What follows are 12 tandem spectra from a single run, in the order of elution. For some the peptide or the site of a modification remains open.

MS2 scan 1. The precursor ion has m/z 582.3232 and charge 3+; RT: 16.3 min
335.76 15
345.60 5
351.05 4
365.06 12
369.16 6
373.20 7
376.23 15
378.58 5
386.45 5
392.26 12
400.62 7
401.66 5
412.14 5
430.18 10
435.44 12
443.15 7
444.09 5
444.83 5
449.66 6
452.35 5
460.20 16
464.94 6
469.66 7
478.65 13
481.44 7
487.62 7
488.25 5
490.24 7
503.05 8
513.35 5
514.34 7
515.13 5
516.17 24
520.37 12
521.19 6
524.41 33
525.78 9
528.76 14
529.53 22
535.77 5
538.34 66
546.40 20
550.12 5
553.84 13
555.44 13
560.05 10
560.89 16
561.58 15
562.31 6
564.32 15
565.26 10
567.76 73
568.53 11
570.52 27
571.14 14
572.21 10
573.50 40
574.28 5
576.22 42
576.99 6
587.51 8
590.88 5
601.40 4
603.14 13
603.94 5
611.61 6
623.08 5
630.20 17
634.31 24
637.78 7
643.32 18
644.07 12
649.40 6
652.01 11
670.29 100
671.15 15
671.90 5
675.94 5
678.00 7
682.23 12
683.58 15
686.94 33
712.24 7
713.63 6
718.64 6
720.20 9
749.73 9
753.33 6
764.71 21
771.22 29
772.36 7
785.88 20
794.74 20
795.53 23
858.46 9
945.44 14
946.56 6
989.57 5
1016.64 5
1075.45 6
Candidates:
* [+229.1629]-RSGAQASSTPLSPTR - 0.99
Matched intensity: 31%
Species: Homo sapiens
Ion assignments:
mz,ion
670.29,y6
538.34,b9++
576.22,precursor-H2O+++
686.94,b12++
771.22,y7
785.88,b14++
643.32,b11++
460.20,y4
335.76,y6++
671.15,y6 isotope
945.44,y9
430.18,y8++
858.46,y8
373.20,y3
772.36,y7 isotope
946.56,y9 isotope
1075.45,b9
601.40,b4

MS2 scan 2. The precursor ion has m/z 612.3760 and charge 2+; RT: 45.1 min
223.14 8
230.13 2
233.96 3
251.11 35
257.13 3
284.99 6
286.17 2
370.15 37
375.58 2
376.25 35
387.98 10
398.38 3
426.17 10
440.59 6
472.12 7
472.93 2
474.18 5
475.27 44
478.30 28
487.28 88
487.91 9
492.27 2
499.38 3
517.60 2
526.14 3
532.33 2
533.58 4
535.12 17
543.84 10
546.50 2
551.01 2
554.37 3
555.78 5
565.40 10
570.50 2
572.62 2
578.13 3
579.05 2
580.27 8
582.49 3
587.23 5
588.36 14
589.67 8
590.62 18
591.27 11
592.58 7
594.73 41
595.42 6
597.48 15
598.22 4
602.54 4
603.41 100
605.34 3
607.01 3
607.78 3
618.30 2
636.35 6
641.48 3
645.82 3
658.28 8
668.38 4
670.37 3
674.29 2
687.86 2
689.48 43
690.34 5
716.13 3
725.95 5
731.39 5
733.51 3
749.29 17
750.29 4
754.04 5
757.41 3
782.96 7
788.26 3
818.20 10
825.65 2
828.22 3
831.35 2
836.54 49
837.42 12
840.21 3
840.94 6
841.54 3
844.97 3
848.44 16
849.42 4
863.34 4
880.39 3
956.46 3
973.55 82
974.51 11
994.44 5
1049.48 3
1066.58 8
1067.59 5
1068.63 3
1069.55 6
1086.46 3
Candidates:
* HLHFTLVK[+229.1629] - 0.99
Matched intensity: 64%
Ion assignments:
mz,ion
603.41,precursor-H2O++
487.28,y6++
973.55,y6
836.54,y5
475.27,y2
689.48,y4
370.15,b3-H2O
376.25,y1
251.11,b2
478.30,y6-H2O++
749.29,b6
535.12,b4 or y7-H2O++
848.44,b7
588.36,y3
837.42,y5 isotope
974.51,y6 isotope
543.84,y7++
223.14,a2
636.35,b5
690.34,y4 isotope
731.39,b6-H2O
849.42,b7 isotope
750.29,b6 isotope
618.30,b5-H2O

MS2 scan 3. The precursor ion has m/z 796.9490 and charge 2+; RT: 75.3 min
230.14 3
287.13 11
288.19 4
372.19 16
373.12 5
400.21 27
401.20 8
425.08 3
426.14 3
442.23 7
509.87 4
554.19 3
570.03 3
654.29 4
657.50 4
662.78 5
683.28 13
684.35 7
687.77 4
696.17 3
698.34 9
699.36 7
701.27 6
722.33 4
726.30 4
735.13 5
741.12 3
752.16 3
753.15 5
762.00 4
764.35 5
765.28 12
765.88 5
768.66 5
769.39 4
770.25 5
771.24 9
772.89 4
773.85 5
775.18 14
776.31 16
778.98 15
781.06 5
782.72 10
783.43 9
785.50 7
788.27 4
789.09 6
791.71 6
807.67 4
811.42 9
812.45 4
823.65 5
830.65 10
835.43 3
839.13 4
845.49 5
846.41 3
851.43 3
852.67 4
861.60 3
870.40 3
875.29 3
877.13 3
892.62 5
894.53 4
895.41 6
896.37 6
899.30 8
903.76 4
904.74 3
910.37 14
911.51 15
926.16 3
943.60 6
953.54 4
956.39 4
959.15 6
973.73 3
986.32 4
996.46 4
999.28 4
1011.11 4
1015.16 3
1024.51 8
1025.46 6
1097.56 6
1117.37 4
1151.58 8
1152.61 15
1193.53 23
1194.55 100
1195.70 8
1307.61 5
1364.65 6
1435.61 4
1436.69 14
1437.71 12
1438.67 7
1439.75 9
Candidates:
* [+229.1629]-GLPGEVLGAQP[+15.9949]GPR - 0.60
* [+229.1629]-GLPGEVLGAQPGP[+15.9949]R - 0.15
* something else - 0.25
Ion assignments for the leading candidate:
mz,ion
400.21,b2
1193.53,y12
372.19,a2
910.37,y9
683.28,b5
287.13,b1
698.34,y7
811.42,y8
1151.58,b10
401.20,b2 isotope
684.35,b5 isotope
442.23,y4
895.41,b7
764.35,b6-H2O
812.45,y8 isotope

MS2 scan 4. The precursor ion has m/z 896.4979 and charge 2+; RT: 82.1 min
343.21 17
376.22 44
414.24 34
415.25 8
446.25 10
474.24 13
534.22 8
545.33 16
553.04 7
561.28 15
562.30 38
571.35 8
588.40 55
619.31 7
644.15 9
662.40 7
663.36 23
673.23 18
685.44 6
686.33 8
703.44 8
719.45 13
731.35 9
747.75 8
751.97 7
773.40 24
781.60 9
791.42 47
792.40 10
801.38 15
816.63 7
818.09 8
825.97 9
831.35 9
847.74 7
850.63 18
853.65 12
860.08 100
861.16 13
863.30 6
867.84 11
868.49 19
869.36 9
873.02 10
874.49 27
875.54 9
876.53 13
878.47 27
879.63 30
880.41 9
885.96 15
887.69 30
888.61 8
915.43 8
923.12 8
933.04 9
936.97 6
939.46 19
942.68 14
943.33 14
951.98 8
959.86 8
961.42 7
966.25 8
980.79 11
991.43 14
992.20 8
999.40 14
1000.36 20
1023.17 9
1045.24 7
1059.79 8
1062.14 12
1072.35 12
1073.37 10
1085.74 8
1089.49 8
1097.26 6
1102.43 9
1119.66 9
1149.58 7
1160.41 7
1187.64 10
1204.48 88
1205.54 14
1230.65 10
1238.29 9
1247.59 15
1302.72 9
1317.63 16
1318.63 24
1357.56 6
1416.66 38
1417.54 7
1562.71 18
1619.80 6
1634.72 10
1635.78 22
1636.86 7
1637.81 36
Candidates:
* [+229.1629]-PFAQQC[+57.0215]QDLVK[+229.1629] - 0.99
Matched intensity: 34%
Species: Homo sapiens
Ion assignments:
mz,ion
1204.48,b8
588.40,y3
376.22,y1
1416.66,b10
887.69,precursor-H2O++
773.40,a5
1318.63,y9
673.23,b4
1317.63,b9
545.33,b3
801.38,b5
1247.59,y8
991.43,y6
943.33,b6-H2O
1205.54,b8 isotope
474.24,b2
446.25,a2
831.35,y5
1119.66,y7
703.44,y4
571.35,y3-NH3
686.33,y4-NH3
1089.49,b7
961.42,b6
1417.54,b10 isotope
685.44,y4-H2O

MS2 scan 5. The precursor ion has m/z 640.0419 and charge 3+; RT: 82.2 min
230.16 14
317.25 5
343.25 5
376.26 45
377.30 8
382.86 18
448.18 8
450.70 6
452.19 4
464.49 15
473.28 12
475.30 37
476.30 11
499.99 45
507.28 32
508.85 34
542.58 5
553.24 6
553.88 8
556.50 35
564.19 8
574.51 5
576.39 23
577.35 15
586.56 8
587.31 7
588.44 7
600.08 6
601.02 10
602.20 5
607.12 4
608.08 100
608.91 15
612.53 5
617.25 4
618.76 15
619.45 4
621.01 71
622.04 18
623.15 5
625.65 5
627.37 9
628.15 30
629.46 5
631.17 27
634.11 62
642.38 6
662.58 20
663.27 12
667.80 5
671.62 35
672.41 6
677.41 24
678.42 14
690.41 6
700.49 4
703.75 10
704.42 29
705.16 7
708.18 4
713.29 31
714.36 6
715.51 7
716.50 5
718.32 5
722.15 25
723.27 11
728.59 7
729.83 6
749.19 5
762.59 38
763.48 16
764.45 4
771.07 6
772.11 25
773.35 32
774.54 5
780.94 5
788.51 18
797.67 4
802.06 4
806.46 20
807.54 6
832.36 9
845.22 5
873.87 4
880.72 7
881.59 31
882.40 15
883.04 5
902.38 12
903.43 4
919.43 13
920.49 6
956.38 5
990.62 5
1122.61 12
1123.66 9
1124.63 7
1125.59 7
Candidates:
* [+229.1629]-IGQVHYALETTVK[+229.1629] at M+1 - 0.75
* [+229.1629]-IGQ[+0.9840]VHYALETTVK[+229.1629] - 0.10
* something else - 0.15
Species: Homo sapiens
Ion assignments for the leading candidate:
mz,ion
621.01,b9++
376.26,y1
499.99,b7++
762.59,b12-H2O++
475.30,y2
556.50,b8++
671.62,b10++
722.15,b11++
677.41,y4
576.39,y3
662.58,b10-H2O++
806.46,y5
382.86,b5++
464.49,b6++
919.43,y6
476.30,y2 isotope
627.37,b4
377.30,y1 isotope
920.49,y6 isotope
807.54,y5 isotope
990.62,y7
343.25,b1

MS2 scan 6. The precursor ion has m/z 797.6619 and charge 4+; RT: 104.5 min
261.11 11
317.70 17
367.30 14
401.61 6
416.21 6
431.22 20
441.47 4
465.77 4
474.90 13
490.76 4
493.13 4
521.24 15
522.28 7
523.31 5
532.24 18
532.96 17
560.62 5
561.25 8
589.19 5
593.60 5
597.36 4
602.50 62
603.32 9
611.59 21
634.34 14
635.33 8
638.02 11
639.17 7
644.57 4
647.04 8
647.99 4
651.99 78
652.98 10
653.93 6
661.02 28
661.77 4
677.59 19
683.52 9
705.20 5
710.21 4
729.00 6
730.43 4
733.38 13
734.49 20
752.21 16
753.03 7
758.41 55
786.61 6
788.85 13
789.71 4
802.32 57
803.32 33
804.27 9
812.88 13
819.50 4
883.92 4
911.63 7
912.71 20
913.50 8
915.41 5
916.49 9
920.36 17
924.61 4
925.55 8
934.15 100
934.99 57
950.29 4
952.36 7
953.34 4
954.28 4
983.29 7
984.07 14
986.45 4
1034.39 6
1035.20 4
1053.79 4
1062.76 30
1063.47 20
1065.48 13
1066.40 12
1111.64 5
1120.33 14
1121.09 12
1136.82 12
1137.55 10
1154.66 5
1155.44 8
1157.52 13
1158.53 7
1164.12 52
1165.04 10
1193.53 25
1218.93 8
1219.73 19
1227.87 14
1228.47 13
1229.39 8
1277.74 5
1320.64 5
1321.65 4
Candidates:
* [+229.1629]-GPHLVQSDGTVPFWAHAGNAIPSSDQIR at M+1 - 0.55
* [+229.1629]-GPHLVQSDGTVPFWAHAGN[+0.9840]AIPSSDQIR - 0.25
* something else - 0.20
Ion assignments for the leading candidate:
mz,ion
934.15,y17++
802.32,y7
758.41,b20+++
803.32,y7 isotope
1062.76,y20++
661.02,b11++
1193.53,b21++ or a10
611.59,b10++
1063.47,b8
431.22,b6++
734.49,b19+++
677.59,b17+++
532.24,b8++
317.70,b4++
521.24,b3
367.30,b5++
1227.87,y23++
634.34,b4
1120.33,y21++ or b9
733.38,b5
1228.47,y12
1157.52,y11
474.90,b7++
1136.82,b20++
261.11,b3++
683.52,y13++
1229.39,y12 isotope
1158.53,y11 isotope
911.63,b15++
522.28,b3 isotope
416.21,y3
705.20,y6
915.41,y8
1320.64,b11
986.45,y9
1321.65,b11 isotope

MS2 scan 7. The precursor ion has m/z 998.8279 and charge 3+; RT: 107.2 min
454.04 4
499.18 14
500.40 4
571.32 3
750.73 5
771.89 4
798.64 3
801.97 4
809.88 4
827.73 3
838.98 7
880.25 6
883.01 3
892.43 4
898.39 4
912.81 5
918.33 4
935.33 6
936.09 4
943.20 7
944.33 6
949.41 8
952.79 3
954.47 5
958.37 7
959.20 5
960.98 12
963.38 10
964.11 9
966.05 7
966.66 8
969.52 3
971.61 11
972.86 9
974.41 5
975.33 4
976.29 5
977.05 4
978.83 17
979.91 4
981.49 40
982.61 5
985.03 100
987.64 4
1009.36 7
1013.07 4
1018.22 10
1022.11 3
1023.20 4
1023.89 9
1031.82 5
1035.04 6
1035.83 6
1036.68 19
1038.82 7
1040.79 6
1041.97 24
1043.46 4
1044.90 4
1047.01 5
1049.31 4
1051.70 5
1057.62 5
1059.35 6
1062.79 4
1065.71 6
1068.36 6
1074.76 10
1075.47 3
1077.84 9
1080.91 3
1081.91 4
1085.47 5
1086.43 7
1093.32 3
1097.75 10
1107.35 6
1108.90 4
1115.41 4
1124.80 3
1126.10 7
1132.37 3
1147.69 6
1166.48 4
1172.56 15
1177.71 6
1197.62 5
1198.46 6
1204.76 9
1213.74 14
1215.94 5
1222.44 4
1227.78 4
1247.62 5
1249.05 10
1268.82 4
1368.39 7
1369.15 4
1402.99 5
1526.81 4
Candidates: no confident match

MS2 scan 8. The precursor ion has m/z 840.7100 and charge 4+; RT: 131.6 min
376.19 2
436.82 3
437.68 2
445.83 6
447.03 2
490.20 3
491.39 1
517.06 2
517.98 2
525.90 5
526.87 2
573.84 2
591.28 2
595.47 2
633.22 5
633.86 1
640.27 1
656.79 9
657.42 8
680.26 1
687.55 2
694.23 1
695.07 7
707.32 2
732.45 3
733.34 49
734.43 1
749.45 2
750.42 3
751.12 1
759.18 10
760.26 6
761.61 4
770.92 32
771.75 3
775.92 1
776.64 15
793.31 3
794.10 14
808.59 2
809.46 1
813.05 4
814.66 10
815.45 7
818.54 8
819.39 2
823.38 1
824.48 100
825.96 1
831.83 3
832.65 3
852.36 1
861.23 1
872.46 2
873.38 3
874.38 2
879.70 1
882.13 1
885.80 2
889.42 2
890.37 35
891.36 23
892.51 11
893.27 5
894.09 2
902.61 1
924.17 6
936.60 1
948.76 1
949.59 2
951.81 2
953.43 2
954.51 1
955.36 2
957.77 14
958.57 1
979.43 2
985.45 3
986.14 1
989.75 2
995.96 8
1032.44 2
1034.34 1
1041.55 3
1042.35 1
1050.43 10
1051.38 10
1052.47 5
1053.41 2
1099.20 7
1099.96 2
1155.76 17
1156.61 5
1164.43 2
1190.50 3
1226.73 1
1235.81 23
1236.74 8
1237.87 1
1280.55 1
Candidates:
* [+229.1629]-Q[+0.9840]VASHVGLHSASIPGILALDLC[+57.0215]PSDTNK[+229.1629] - 0.70
* [+229.1629]-QVASHVGLHSASIPGILALDLC[+57.0215]PSDTNK[+229.1629] at M+1 - 0.10
* something else - 0.20
Ion assignments for the leading candidate:
mz,ion
824.48,b22+++ or a6
733.34,b20+++
890.37,y6
770.92,b21+++
1235.81,b22++
891.36,y6 isotope
1155.76,b21++
957.77,b26+++
1050.43,y7
759.18,b13++
1099.20,b20++
1041.55,b19++
793.31,y5
490.20,y2
872.46,y6-H2O
591.28,y3
376.19,y1
491.39,y2 isotope

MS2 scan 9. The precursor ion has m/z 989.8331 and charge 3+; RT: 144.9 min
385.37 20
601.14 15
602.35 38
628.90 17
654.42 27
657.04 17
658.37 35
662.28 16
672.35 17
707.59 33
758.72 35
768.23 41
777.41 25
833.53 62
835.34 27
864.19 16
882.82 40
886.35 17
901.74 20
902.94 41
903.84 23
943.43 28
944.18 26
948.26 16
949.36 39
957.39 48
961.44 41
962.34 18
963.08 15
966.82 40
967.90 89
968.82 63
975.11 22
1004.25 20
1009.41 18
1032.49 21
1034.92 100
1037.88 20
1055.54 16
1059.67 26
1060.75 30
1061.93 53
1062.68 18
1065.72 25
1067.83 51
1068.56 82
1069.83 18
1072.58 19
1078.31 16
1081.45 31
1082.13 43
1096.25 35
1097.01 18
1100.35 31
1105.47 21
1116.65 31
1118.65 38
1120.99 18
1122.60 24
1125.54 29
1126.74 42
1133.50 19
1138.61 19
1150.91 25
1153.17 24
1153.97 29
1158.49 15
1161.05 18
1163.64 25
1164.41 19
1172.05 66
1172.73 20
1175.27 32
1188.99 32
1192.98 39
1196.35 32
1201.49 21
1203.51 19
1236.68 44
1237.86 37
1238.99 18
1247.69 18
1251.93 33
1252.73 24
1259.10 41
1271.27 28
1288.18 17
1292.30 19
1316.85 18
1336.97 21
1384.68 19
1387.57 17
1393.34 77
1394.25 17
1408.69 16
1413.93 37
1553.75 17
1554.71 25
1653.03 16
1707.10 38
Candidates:
* [+229.1629]-RPNGDIVGYLVTC[+57.0215]EMAQGGGPATAFR at M+1 - 0.70
* [+229.1629]-RPN[+0.9840]GDIVGYLVTC[+57.0215]EMAQGGGPATAFR - 0.25
Species: Homo sapiens
Ion assignments for the leading candidate:
mz,ion
967.90,b15++
833.53,y9
1067.83,b17++
961.44,y10
902.94,b14++
1413.93,b11
1096.25,b18++
707.59,b11++
654.42,b4
777.41,y15++
1163.64,y12
1153.17,b20++
1201.49,b21++ or b9
1032.49,y11
385.37,b5++
962.34,y10 isotope
1553.75,y15
662.28,y6

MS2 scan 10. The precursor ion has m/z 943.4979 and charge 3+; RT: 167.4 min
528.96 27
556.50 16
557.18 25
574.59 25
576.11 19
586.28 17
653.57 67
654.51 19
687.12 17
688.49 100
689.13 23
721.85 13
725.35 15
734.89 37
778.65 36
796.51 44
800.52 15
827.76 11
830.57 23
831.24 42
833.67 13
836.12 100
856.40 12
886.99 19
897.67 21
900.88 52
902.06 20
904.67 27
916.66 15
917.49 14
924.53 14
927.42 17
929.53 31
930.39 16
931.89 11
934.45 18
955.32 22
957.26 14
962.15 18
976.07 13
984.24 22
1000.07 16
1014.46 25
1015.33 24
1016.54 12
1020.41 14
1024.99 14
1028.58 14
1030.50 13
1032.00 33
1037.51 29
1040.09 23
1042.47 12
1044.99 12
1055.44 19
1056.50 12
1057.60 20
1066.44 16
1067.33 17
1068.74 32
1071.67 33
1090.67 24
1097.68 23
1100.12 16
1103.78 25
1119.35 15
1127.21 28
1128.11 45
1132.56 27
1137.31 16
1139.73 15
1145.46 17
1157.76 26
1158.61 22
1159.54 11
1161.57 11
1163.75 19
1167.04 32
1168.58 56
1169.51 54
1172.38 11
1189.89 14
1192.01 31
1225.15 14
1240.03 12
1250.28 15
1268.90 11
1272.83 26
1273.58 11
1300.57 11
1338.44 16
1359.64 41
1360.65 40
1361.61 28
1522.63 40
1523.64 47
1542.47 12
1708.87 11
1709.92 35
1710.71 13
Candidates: not identified

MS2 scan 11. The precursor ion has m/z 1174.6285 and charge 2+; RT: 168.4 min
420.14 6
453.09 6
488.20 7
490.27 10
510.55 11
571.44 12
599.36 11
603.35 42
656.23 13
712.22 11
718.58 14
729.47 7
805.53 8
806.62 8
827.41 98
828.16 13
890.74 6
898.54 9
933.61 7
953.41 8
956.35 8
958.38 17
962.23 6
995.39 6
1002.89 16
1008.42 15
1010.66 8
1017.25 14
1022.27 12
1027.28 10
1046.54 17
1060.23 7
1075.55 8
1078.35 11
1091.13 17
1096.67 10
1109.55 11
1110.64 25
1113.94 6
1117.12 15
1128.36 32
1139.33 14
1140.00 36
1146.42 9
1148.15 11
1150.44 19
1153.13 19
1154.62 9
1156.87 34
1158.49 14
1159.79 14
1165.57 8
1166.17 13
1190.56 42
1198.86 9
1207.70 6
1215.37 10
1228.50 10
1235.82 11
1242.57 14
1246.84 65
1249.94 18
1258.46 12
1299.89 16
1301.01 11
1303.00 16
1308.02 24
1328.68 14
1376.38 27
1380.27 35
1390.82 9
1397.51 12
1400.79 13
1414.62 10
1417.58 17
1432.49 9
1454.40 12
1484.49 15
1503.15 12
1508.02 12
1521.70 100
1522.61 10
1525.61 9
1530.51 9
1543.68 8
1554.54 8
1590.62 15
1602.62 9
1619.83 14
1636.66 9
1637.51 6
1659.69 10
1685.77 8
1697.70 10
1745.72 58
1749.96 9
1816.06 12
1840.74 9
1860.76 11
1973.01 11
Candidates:
* [+229.1629]-PGSQLDSMLGSLQSDLNK[+229.1629] - 0.98
Matched intensity: 31%
Species: Homo sapiens
Ion assignments:
mz,ion
1521.70,y12
827.41,b6
1745.72,b15
603.35,y3
1190.56,y9
1046.54,y7
1158.49,b9
599.36,b4
1973.01,b17
712.22,b5
1522.61,y12 isotope
490.27,y2
1636.66,y13
1749.96,y14
1543.68,b13
805.53,y5
1165.57,precursor-H2O++
933.61,y6
1637.51,y13 isotope
453.09,b3-H2O

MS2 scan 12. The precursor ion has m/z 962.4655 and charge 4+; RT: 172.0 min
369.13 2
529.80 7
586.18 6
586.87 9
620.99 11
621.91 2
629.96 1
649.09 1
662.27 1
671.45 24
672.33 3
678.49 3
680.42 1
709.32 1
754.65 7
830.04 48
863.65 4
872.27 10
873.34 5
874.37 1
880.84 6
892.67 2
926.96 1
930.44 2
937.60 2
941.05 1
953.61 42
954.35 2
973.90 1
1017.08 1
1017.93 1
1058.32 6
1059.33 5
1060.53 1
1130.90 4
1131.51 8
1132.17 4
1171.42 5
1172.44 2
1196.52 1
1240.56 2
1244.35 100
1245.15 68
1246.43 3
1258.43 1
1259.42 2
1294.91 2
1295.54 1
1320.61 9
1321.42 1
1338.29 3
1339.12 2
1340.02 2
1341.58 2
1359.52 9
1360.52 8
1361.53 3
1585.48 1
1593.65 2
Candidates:
* [+229.1629]-NDYSYWLSTPEPMPMSM[+15.9949]APITGEN[+0.9840]IRPFISR - 0.20
* [+229.1629]-NDYSYWLSTPEPMPM[+15.9949]SMAPITGEN[+0.9840]IRPFISR - 0.20
* [+229.1629]-NDYSYWLSTPEPM[+15.9949]PMSMAPITGEN[+0.9840]IRPFISR - 0.10
* [+229.1629]-NDYSYWLSTPEPMPMSMAPITGEN[+0.9840]IRP[+15.9949]FISR - 0.10
* something else - 0.40
Ion assignments for the leading candidate:
mz,ion
1244.35,y22++
830.04,y22+++
671.45,b9-H2O++
872.27,b5
1359.52,b9
1320.61,b21-H2O++
1360.52,b9 isotope
1131.51,y20++
754.65,y20+++
529.80,b6++
1058.32,b6
873.34,b5 isotope
1171.42,b7
863.65,y23+++
1294.91,y23++
892.67,y24+++
1172.44,b7 isotope
1258.43,b8

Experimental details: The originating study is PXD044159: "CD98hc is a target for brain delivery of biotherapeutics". This one is from Homo sapiens. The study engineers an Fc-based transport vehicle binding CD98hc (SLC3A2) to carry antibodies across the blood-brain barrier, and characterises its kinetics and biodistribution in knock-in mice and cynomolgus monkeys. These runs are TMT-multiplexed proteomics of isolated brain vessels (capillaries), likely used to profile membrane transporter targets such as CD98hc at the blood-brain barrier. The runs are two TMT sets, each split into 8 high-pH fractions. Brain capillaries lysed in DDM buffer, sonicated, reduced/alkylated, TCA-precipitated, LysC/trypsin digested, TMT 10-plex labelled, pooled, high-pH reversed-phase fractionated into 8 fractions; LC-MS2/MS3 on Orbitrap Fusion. The sample was digested using trypsin. Instrument = Orbitrap Fusion; fragmentation = CID. Fragment m/z values are accurate only to about 0.5.